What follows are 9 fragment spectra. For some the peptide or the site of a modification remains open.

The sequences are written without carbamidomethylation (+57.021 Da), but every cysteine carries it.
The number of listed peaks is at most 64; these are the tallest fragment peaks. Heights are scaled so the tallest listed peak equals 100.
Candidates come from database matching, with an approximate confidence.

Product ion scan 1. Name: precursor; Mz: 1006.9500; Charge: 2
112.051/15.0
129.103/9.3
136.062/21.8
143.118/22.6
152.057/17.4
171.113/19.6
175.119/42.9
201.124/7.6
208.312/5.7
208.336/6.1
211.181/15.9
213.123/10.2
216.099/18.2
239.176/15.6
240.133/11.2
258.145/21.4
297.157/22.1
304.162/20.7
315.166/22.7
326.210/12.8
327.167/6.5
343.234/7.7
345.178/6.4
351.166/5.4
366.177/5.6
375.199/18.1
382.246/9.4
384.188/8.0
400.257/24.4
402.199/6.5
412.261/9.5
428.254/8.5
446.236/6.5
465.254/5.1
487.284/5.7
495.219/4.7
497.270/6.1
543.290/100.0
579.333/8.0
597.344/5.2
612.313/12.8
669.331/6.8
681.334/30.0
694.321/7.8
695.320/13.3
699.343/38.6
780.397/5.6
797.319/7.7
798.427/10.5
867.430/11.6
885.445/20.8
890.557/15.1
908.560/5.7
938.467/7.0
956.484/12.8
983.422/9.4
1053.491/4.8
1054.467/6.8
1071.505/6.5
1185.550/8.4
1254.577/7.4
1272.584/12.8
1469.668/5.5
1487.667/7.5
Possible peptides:
- GLSGLSQSNDASVSS[+79.9663]PAAER: 0.98
Ion assignments:
143.118,a2
171.113,b2
175.119,y1
201.124,int LS
216.099,int SQ
240.133,b3-H2O
258.145,b3
297.157,b4-H2O
304.162,y2
315.166,b4
345.178,int SGLS
375.199,y3
400.257,a5
428.254,b5
446.236,y4
497.270,b6-H2O
543.290,y5
612.313,y6-H3PO4
699.343,y7-H3PO4
797.319,y7
885.445,y9-H3PO4
956.484,y10-H3PO4
983.422,y9
1054.467,y10
1071.505,y11-H3PO4
1185.550,y12-H3PO4
1272.584,y13-H3PO4
1487.667,y15-H3PO4

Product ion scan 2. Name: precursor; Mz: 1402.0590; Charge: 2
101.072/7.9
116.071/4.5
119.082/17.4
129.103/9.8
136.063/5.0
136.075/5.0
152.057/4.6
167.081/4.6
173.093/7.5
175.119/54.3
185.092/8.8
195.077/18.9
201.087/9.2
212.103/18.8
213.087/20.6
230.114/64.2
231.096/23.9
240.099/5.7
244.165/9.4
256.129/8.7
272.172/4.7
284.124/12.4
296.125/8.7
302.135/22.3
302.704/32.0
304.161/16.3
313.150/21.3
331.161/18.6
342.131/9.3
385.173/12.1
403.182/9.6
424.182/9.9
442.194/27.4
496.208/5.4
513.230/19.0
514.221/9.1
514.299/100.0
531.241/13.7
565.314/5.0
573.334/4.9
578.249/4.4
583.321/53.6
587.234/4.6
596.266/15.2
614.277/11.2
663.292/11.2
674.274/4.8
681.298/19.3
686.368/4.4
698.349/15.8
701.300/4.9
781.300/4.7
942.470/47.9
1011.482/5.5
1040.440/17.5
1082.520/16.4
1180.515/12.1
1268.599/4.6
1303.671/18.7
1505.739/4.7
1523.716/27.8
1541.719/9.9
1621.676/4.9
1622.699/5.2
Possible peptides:
- TQTEATSDSYPGTADAS[+79.9663]PFDS[+79.9663]PLER: 0.80
Ion assignments:
101.072,immonium Q
136.075,immonium Y
173.093,int AT
175.119,y1
201.087,int EA
212.103,b2-H2O
213.087,b2-NH3
230.114,b2
231.096,int TE
256.129,int PGT
284.124,int TEA-H2O
302.135,int TEA
304.161,y2
313.150,b3-H2O
331.161,b3
403.182,int TEAT
442.194,b4-H2O
513.230,b5-H2O
514.299,y4
531.241,b5
583.321,y5-H3PO4
614.277,b6-H2O
663.292,y5-H2O
681.298,y5
698.349,y6-H3PO4
942.470,y8-H3PO4
1040.440,y8
1621.676,y15-H3PO4

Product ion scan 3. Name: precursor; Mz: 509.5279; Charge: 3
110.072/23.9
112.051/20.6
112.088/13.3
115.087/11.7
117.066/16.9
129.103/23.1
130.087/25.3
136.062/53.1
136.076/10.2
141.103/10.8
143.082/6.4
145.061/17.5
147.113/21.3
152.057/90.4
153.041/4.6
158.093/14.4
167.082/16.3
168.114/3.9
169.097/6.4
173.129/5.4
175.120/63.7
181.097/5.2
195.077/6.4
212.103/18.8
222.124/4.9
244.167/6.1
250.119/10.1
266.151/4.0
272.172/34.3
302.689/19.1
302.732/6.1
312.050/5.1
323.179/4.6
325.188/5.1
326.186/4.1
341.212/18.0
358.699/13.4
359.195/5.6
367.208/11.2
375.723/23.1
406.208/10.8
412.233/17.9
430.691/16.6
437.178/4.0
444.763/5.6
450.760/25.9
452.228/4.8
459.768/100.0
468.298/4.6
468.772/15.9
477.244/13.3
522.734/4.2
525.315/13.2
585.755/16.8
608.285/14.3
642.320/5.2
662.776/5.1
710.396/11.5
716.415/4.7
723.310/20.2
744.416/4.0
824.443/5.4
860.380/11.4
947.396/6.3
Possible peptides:
- SGNGS[+79.9663]PSHDMASSGR: 0.99
Ion assignments:
110.072,immonium H
112.088,immonium R-NH3
117.066,a2
145.061,b2
158.093,y1-NH3
175.120,y1
406.208,y4
430.691,y8++
437.178,int PSHD
477.244,y5
522.734,y10++
585.755,y12-H3PO4++
608.285,y6
723.310,y7
860.380,y8
947.396,y9

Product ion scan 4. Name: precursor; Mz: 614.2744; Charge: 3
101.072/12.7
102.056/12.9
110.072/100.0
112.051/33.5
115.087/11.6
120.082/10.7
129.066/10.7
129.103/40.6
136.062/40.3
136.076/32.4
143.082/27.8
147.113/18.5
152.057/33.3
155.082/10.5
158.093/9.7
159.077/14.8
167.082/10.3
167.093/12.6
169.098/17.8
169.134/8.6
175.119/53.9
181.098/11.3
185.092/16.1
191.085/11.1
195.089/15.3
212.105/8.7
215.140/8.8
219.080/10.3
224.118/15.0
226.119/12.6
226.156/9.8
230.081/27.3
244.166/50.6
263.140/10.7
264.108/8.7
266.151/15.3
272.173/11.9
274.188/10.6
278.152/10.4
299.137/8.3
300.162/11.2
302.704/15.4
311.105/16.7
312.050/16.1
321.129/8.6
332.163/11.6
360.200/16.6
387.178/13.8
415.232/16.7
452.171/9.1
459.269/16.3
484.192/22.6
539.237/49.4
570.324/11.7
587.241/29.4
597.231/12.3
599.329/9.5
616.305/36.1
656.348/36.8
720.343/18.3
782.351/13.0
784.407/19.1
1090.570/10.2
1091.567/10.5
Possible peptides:
- SMTNT[+79.9663]PPALGAGGM[+15.9949]VNAR: 0.80
- SMT[+79.9663]NTPPALGAGGM[+15.9949]VNAR: 0.05
Ion assignments (top candidate):
158.093,y1-NH3
175.119,y1
191.085,a2
219.080,b2
332.163,y6++
360.200,y3
459.269,y4
599.329,y6-CH4SO
656.348,y7-CH4SO
720.343,y7
782.351,b8-H3PO4
784.407,y9-CH4SO

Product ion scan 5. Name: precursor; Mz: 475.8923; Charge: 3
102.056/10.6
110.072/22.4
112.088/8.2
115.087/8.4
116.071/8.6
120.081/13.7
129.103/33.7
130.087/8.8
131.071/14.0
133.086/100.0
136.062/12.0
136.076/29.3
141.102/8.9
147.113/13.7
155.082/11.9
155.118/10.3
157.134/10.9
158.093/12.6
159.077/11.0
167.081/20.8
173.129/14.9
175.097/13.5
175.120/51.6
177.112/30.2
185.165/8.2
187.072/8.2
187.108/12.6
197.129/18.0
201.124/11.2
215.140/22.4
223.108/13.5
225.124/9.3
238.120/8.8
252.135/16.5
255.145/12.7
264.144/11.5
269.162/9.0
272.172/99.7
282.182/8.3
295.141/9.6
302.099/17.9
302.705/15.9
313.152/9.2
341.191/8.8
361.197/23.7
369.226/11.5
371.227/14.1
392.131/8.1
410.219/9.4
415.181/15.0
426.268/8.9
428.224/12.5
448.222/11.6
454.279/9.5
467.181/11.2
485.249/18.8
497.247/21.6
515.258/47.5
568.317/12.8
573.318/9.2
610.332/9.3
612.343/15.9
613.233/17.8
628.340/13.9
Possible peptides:
- IGEDVSVISSS[+79.9663]PR: 0.95
Ion assignments:
102.056,immonium E
112.088,immonium R-NH3
158.093,y1-NH3
175.120,y1
255.145,y2-NH3
272.172,y2
302.099,int GED
341.191,y3-H3PO4
415.181,b4
428.224,y4-H3PO4
497.247,y9-H2O++
515.258,y5-H3PO4
613.233,y5
628.340,y6-H3PO4

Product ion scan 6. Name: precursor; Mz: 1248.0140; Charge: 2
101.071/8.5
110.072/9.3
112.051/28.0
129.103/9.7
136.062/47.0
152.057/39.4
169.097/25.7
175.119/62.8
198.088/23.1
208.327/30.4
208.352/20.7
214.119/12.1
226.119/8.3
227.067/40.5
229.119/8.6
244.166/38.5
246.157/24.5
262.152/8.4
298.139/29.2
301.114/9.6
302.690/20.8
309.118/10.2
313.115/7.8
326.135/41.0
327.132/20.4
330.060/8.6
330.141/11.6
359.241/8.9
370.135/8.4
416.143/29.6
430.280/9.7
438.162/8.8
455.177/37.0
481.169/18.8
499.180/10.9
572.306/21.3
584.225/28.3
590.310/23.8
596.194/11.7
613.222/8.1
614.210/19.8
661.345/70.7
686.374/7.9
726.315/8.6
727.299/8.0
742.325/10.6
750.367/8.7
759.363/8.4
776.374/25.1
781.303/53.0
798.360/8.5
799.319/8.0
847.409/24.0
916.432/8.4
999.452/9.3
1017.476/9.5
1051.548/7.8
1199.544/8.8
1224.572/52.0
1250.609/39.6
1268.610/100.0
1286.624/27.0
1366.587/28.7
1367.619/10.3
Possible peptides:
- GSANGEDIST[+79.9663]VPTATS[+79.9663]ADACALAR: 0.65
- GSANGEDIS[+79.9663]TVPTATS[+79.9663]ADACALAR: 0.20
- GSANGEDIST[+79.9663]VPTAT[+79.9663]SADACALAR: 0.10
Ion assignments (top candidate):
175.119,y1
198.088,b3-H2O
246.157,y2
301.114,int NGE
313.115,b4-NH3
330.141,b4
359.241,y3
370.135,b5-NH3
416.143,int NGED
430.280,y4
499.180,b6-NH3
590.310,y5
613.222,b7-H2O
614.210,b7-NH3
661.345,y6
776.374,y7
847.409,y8
916.432,y9-H3PO4
1017.476,y10-H3PO4
1286.624,y13-H3PO4
1366.587,y13-H2O

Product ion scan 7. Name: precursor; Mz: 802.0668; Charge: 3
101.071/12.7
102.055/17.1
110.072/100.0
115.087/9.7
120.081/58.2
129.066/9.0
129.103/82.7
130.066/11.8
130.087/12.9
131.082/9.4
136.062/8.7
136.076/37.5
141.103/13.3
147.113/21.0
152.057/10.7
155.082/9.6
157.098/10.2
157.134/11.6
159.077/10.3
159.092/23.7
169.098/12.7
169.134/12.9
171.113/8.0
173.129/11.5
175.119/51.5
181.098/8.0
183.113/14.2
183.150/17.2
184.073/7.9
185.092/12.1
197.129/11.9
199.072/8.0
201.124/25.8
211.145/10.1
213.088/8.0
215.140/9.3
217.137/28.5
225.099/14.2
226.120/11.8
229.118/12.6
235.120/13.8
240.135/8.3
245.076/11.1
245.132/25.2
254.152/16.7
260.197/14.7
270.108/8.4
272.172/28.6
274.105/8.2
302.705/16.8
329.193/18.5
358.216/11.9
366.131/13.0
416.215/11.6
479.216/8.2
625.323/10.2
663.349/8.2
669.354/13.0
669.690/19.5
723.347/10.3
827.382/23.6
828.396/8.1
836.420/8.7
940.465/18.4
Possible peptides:
- MLIYSDIITGDEIISDSYDLK: 0.90
Ion assignments:
102.055,immonium E
129.103,y1-H2O
130.087,y1-NH3
136.076,immonium Y
147.113,y1
217.137,a2
245.132,b2
260.197,y2
274.105,int TGD
358.216,b3
366.131,int YSD
479.216,int IYSD
625.323,y5
723.347,b6
827.382,y7
836.420,b7
940.465,y8

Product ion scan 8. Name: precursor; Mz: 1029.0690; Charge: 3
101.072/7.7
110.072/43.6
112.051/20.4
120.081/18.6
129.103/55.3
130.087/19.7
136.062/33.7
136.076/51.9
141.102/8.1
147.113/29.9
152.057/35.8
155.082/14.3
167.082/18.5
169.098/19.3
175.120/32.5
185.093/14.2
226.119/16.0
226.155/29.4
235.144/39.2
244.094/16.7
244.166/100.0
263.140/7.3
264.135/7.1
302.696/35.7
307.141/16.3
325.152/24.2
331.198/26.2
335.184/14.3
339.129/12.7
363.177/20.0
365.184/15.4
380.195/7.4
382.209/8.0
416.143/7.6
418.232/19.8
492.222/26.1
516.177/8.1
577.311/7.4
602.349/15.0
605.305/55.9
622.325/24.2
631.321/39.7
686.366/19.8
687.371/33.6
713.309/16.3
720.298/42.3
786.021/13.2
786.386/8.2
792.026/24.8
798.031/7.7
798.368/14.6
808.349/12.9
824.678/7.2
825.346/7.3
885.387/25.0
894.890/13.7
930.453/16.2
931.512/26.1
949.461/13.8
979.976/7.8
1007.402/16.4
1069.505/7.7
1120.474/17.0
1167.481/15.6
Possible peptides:
- [-17.0265]-QGTMDPGAHELPGS[+79.9663]DTEDHYS[+79.9663]DAISSPK: 0.40
- [-17.0265]-QGTMDPGAHELPGSDT[+79.9663]EDHYS[+79.9663]DAISSPK: 0.35
- [-17.0265]-QGTMDPGAHELPGSDTEDHY[+79.9663]S[+79.9663]DAISSPK: 0.05
Ion assignments (top candidate):
101.072,immonium Q
110.072,immonium H
129.103,y1-H2O
130.087,y1-NH3
136.076,immonium Y
147.113,y1
226.119,int PGA
226.155,y2-H2O
244.166,y2
331.198,y3
363.177,int PGAH
380.195,int HEL
418.232,y4
492.222,int PGAHE
516.177,b5
602.349,y6
605.305,int PGAHEL
949.461,y9-H3PO4
1120.474,b11
1167.481,y10-NH3

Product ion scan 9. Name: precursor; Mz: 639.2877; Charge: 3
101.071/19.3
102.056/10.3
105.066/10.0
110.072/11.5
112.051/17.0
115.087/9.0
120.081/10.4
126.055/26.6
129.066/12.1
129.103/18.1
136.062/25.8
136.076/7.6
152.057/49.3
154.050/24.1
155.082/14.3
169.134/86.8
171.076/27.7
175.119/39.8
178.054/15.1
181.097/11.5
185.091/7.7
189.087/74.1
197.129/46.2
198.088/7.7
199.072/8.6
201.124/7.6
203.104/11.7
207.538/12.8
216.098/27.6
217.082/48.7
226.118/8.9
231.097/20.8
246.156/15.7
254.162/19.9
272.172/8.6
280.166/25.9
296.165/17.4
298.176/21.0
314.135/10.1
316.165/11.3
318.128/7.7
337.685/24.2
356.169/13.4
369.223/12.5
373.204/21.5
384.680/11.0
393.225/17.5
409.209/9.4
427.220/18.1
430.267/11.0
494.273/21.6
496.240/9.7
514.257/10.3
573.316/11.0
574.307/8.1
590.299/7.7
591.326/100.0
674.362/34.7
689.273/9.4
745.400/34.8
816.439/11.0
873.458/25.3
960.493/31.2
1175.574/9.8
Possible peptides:
- SEPVTESQSGAAT[+79.9663]PTFAR: 0.99
Ion assignments:
101.071,immonium Q
102.056,immonium E
120.081,immonium F
129.066,int GA
169.134,int PV-CO
175.119,y1
189.087,a2
197.129,int PV
198.088,int SQ-H2O
199.072,b2-H2O
201.124,int VT
203.104,int TE-CO
216.098,int SQ
217.082,b2
231.097,int TE
246.156,y2
280.166,int PVT-H2O
296.165,y5++
298.176,int PVT
314.135,b3
318.128,int TES
337.685,y6-H3PO4++
373.204,y7-H3PO4++
393.225,y3
427.220,int EPVT
494.273,y4
496.240,b5-H2O
573.316,y5-H2O
591.326,y5
674.362,y6-H3PO4
745.400,y7-H3PO4
816.439,y8-H3PO4
873.458,y9-H3PO4
960.493,y10-H3PO4
1175.574,y12-H3PO4

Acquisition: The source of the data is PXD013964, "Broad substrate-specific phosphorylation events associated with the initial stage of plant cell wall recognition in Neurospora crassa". Species of origin: Neurospora crassa. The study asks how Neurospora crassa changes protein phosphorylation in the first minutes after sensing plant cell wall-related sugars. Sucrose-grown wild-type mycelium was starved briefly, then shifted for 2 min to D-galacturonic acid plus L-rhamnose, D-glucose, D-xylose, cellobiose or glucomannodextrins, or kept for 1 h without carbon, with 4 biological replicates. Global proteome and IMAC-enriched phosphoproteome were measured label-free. Digestion protease: trypsin. The mass spectrometer used for acquisition was Q Exactive.